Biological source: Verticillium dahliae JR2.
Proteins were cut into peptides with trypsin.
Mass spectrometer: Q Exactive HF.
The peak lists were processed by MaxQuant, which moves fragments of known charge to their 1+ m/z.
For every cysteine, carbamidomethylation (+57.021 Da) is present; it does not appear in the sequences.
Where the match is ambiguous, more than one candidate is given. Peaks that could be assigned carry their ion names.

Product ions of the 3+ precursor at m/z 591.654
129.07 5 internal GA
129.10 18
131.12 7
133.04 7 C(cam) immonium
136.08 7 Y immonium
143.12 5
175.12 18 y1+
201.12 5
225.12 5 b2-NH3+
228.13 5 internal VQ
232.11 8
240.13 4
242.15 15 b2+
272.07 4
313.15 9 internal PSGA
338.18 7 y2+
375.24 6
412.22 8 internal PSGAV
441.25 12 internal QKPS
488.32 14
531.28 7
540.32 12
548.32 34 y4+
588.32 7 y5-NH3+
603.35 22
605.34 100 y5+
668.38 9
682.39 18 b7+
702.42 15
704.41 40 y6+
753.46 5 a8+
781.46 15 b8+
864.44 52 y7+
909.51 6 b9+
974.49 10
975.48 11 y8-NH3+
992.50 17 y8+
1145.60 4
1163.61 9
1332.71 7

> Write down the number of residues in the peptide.
16 amino acid residues.

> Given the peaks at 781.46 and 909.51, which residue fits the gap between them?
The interval measures 128.05 and matches glutamine (Q), residue mass 128.06.

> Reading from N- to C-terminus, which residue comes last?
Arginine [R].

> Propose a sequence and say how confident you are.
LQKPSGAVQCVGPLYR
Confidence in the match: secure, 99%

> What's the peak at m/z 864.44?
The ion at m/z 864.44 is y7+, corresponding to the last 7 residues (CVGPLYR), charge 1+.

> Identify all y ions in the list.
y1, y2, y4, y5, y6, y7 and y8.

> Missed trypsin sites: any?
No missed sites.